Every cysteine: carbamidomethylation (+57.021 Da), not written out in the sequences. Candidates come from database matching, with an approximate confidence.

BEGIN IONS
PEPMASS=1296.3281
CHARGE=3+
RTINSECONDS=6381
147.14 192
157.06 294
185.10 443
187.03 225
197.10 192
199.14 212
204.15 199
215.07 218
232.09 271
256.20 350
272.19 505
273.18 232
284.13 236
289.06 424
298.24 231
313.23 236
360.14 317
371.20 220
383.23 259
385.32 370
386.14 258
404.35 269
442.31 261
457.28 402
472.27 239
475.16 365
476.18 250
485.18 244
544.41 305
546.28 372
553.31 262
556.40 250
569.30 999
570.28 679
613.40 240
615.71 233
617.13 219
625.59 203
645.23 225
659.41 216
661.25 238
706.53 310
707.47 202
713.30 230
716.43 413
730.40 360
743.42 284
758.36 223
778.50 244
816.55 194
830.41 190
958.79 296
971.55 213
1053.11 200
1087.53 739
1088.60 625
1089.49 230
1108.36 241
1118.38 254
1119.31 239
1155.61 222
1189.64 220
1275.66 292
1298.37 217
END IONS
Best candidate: AIACGADAVVLGTPLATSAEALGNGWFWPAAAAHPSLPR
How sure: 0.90
Formula: C176H268N48O50S
Precursor error: +0.0 ppm
Intensity explained: 31%
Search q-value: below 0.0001
Source protein: Uncharacterized oxidoreductase MSMEG_1603/MSMEI_1564 (MSMEG_1603, A0QSU4)
Protein positions: 278-316
Organism: Mycolicibacterium smegmatis
Order not shown by the fragments: A1-I2, C4-D7, V9-W28, P29-A33, P38-R39
Fragment matches:
- 157.06: a2 or y1-H2O
- 185.10: b2
- 256.20: b3
- 272.19: y2
- 385.32: y3
- 472.27: y4
- 544.41: b6 or y11++
- 569.30: y5
- 659.41: b7
- 706.53: y6
- 730.40: b8
- 830.41: y8-H2O
- 1087.53: y11
- 1088.60: y11 M+1

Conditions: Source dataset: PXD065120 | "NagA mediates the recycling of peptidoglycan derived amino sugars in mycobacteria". Sample source (organism): Mycolicibacterium smegmatis. Enzyme: trypsin. Instrument = Orbitrap Fusion. MS2 resolution: low (0.5 m/z tolerance).